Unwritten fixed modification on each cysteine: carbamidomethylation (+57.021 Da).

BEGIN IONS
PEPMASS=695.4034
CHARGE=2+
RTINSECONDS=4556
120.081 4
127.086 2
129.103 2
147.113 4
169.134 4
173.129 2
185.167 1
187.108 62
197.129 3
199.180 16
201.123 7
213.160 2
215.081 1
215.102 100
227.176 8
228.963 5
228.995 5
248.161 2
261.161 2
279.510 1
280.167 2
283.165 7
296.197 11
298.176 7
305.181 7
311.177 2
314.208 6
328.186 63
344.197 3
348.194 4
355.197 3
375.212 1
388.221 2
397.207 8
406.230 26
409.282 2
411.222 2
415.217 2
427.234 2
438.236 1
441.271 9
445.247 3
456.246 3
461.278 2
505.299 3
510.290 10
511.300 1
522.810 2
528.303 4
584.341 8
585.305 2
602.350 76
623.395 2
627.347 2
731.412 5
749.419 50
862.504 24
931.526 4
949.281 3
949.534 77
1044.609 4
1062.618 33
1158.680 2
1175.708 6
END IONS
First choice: DVLLSLFPVTGTK
Conf.: 0.99
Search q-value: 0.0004
Precursor neutral mass: 1388.792 Da
Identified fragments: y1 (147.113), y2 (248.161), y3 (305.181), y4 (406.230), y5 (505.299), y6 (602.350), y7 (749.419), y7++ (375.212), y8 (862.504), y9 (949.534), y10 (1062.618), y11 (1175.708), b2 (215.102), b3 (328.186), b4 (441.271), b5 (528.303), y1-H2O (129.103), y4-H2O (388.221), y6-H2O (584.341), y7-H2O (731.412), y9-H2O (931.526), y10-H2O (1044.609), y10-H2O++ (522.810), y11-NH3 (1158.680), b5-H2O (510.290), a2 (187.108), int PV-CO (169.134), int LS-CO (173.129), int VL-CO (185.167), int PV (197.129), int LL-CO (199.180), int LS (201.123), int VL (213.160), int LL (227.176), int LF (261.161), int PVT-H2O (280.167), int LLS-H2O (296.197), int PVT (298.176), int LLS (314.208), int FPV (344.197), int SLF (348.194), int PVTG (355.197), int SLFP (445.247), int PVTGT (456.246), int LSLF (461.278), immonium F (120.081)

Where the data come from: Experimental condition: organism: Metallosphaera javensis and Candidatus Micrarchaeota ARM-1; material: whole cells; treatment: co-culture with symbiont ARM-1. Protein digestion was performed with trypsin. Measured on Orbitrap Exploris 480 (HCD).